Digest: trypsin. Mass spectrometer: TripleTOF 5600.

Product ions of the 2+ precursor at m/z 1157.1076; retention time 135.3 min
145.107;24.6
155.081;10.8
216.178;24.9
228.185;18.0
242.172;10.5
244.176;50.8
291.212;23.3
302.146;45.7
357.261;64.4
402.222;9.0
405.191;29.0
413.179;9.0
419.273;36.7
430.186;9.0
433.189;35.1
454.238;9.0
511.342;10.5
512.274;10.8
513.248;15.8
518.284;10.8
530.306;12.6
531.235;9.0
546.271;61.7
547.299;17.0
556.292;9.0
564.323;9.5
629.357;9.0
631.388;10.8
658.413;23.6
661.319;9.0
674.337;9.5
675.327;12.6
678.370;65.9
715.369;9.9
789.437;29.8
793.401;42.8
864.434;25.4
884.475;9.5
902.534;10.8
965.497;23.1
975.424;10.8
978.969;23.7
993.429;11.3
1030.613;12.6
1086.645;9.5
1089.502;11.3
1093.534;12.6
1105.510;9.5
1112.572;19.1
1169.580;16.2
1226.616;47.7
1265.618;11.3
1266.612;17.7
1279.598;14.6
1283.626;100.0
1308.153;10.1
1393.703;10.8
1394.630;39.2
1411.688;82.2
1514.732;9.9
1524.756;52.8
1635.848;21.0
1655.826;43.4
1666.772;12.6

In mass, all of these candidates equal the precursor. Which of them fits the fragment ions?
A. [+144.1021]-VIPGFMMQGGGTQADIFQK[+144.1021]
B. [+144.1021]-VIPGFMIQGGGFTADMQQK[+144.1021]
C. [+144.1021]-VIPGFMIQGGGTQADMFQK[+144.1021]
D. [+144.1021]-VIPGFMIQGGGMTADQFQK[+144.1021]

B, that is, [+144.1021]-VIPGFMIQGGGFTADMQQK[+144.1021]. How many b and y ions does each candidate match? 11 for A, 21 for B, 16 for C and 16 for D.

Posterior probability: 99%
Peak labels:
155.081  internal-PG
244.176  b1
291.212  y1
357.261  b2
419.273  y2
433.189  internal-PGFM
511.342  b4
530.306  y3-17
658.413  b5
674.337  internal-PGFMIQ
678.370  y4
789.437  b6
793.401  y5
864.434  y6
902.534  b7
965.497  y7
978.969  y17^2+
1112.572  y8
1169.580  y9
1226.616  y10
1265.618  y11-18
1266.612  y11-17
1283.626  y11
1394.630  y12-17
1411.688  y12
1524.756  y13
1635.848  b15
1655.826  y14